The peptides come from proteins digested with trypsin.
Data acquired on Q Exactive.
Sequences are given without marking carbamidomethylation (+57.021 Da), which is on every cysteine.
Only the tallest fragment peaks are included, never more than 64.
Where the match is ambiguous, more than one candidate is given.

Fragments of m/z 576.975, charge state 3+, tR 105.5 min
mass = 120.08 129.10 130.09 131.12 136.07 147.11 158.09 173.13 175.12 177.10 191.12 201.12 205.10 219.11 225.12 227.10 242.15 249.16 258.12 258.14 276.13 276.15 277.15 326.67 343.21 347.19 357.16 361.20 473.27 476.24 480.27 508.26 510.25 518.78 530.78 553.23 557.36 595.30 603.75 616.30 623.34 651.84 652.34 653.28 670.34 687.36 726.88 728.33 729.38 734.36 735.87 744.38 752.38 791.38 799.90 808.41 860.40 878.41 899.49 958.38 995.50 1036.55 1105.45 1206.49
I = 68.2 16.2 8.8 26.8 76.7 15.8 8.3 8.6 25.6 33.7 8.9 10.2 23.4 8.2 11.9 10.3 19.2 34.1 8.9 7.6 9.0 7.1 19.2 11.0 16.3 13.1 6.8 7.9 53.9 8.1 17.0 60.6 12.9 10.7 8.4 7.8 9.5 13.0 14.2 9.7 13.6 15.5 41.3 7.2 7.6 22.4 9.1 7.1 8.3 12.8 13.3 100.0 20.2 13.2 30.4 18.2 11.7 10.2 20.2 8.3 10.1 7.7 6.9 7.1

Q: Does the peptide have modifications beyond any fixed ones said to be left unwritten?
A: No modifications to list.

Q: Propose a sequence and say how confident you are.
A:
1) IYIMATHGLLSADAPR [99%]

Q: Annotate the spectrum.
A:
imm(Y) 136.07
y1-NH3 158.09
y1 175.12
a2 249.16
b2 277.15
y3 343.21
y10(2+) 518.78
y6 616.30
y13(2+) 670.34
y14(2+) 726.88
y7 729.38
y15-NH3(2+) 799.90
y15(2+) 808.41
y9 899.49
y10 1036.55
Looks chimeric with: RFGFPEGSVELYAEK, charge 3, m/z 576.96; its peaks: y1 147.11, y2 276.15, y3 347.19, b3 361.20, b4 508.26, y4 510.25, y5 623.34, b6 734.36, y6 752.38, b7 791.38, b8 878.41, y9 995.50